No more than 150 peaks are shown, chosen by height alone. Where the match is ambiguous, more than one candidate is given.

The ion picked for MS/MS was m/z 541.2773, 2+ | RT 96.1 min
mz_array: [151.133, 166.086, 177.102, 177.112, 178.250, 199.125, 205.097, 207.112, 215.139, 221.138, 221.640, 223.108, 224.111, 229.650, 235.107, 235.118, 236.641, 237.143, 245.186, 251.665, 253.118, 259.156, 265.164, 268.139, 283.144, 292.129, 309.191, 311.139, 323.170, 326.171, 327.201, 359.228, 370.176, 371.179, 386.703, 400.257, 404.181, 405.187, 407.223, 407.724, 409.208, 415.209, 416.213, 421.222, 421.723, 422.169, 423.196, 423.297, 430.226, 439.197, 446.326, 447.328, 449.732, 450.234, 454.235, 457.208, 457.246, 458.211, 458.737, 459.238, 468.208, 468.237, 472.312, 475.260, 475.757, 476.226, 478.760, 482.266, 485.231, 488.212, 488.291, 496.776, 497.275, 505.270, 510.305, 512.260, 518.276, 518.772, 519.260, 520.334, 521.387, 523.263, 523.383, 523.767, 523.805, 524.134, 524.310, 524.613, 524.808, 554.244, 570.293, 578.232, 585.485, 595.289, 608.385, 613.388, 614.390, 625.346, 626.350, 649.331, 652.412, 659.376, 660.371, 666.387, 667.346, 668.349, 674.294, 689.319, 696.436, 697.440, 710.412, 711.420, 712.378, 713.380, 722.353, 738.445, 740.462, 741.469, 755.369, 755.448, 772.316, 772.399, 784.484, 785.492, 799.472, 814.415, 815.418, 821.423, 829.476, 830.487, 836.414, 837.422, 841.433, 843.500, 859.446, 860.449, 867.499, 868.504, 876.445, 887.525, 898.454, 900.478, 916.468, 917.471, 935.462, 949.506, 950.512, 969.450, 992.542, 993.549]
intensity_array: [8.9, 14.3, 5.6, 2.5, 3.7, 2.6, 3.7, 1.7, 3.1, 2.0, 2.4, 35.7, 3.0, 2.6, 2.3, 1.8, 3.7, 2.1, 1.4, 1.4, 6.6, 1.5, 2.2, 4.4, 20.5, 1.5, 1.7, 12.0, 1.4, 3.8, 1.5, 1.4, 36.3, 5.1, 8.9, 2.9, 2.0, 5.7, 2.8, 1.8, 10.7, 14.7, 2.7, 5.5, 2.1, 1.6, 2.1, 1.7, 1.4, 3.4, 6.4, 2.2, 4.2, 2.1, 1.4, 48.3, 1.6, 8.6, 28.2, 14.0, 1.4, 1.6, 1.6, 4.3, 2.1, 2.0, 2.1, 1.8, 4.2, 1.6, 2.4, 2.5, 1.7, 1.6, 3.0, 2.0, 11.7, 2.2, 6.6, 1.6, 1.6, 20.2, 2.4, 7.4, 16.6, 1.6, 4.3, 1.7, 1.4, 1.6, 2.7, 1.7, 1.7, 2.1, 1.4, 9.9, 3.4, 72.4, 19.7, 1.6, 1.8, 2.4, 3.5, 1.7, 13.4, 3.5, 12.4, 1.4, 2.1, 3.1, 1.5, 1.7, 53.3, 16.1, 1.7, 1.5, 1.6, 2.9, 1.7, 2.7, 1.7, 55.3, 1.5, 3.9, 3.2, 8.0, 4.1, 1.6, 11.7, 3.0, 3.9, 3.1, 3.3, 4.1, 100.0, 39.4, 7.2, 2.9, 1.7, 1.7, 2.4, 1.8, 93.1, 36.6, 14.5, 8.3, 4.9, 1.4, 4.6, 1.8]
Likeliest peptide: [Gln->pyro-Glu]-QRFPLSFGF
Est. probability: 99%
Other contenders: none
Modified residues: cyclisation to pyroglutamate on the N-terminus
Cleavages seen: 7 of 8
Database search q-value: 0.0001
Neutral mass: 1080.540 Da
Order not shown by the fragments: Q1-R2
Annotated peaks:
166.086,y(1)
205.097,y(2)-H2O
207.112,internal SF-CO
223.108,y(2)
224.111,y(2) isotope
235.107,internal SF
268.139,b(2)
292.129,internal SFG
370.176,y(3)
371.179,y(3) isotope
415.209,b(3)
416.213,b(3) isotope
421.222,b(7)-H2O^2+
421.723,b(7)-H2O^2+ isotope
430.226,b(7)^2+
439.197,y(4)-H2O
449.732,b(8)-H2O^2+
450.234,b(8)-H2O^2+ isotope
457.208,y(4)
458.211,y(4) isotope
458.737,b(8)^2+
459.238,b(8)^2+ isotope
512.260,b(4)
570.293,y(5)
625.346,b(5)
626.350,b(5) isotope
649.331,y(6)-H2O
667.346,y(6)
668.349,y(6) isotope
712.378,b(6)
713.380,b(6) isotope
814.415,y(7)
815.418,y(7) isotope
841.433,b(7)-H2O
859.446,b(7)
860.449,b(7) isotope
898.454,b(8)-H2O
916.468,b(8)
917.471,b(8) isotope

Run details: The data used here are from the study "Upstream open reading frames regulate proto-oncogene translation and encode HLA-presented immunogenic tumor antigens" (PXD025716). This one is from Homo sapiens. Conditions of this sample: material: CD34-enriched hematopoietic progenitor cells from mobilized blood; clinical group: benign (no hematological malignancy); extract: HLA class I peptides (W6/32 immunoaffinity); method: nano-LC-MS/MS, Orbitrap Fusion Lumos, CID, positive. The peptides were analyzed without enzymatic digestion. Fragmented using CID.